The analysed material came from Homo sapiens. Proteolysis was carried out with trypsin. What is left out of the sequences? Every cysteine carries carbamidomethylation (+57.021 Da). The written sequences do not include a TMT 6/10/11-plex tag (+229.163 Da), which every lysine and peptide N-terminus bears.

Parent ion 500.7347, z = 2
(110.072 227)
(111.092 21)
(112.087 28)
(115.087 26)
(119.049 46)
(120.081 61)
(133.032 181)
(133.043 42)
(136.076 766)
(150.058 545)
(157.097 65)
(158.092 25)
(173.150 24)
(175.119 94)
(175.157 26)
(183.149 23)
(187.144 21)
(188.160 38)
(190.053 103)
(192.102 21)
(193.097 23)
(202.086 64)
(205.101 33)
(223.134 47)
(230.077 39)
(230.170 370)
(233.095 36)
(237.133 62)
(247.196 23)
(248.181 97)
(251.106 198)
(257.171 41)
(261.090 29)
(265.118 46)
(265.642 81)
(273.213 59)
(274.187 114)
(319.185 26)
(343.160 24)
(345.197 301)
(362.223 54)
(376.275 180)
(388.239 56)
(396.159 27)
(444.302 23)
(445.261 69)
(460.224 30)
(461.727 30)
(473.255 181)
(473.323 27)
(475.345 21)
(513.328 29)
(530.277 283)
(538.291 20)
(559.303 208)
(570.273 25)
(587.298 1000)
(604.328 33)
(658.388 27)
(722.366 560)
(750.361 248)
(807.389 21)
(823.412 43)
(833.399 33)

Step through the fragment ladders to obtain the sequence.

The 2+ precursor ion, m/z 500.7347, has neutral mass 999.455 Da.

In the b series, reading runs from the N-terminus and begins at a proton (1.007):
b1 345.197: +344.190 = D with the terminal +229.16
b2 473.255: +128.058 = Q
b3 530.277: +57.022 = G
b4 587.298: +57.021 = G
b5 750.361: +163.063 = Y
The whole peptide (MH+ - H2O) lies 232.09 above the last b ion, matching a gap that could be M + T

What the steps support is DQGGY(232.09 Da); they leave the rest open.

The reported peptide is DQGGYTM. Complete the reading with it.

232.09: TM, 232.088 by calculation
The peptide's calculated mass is 999.453 Da.

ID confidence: firm, 99%
Matched peaks: 136.08 [immonium Y]; 150.06 [y1]; 230.17 [whole tag]; 233.10 [y2-H2O]; 251.11 [y2]; 265.12 [int(YT)]; 345.20 [b1]; 396.16 [y3-H2O]; 445.26 [a2]; 473.26 [b2]; 530.28 [b3]; 559.30 [a4]; 570.27 [b4-NH3]; 587.30 [b4]; 722.37 [a5]; 750.36 [b5]; 833.40 [b6-H2O]